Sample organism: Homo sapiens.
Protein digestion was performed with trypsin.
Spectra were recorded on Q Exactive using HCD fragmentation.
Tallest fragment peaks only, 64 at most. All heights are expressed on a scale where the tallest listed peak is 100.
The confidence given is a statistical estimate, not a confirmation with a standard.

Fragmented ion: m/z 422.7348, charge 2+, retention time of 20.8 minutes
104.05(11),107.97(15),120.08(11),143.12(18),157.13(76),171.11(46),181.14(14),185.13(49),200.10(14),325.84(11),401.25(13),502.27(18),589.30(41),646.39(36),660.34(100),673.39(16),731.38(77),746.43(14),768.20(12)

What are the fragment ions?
{"181.14": "y1", "502.27": "y4", "589.30": "y5", "660.34": "y6", "731.38": "y7", "185.13": "b2", "157.13": "a2", "120.08": "imm(F)"}

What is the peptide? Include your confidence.
IAASSSFR(+6)
Assignment confidence: 0.99

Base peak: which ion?
Identity of m/z 660.34: y6 - the last 6 residues (ASSSFR), charge 1+.

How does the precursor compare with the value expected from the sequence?
Referenced to the computed m/z of 422.7346, the error is +0.5 ppm.

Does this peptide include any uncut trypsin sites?
Zero missed sites.

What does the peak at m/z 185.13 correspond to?
The annotation at m/z 185.13 is b2, which stands for the first 2 residues (IA), charge 1+.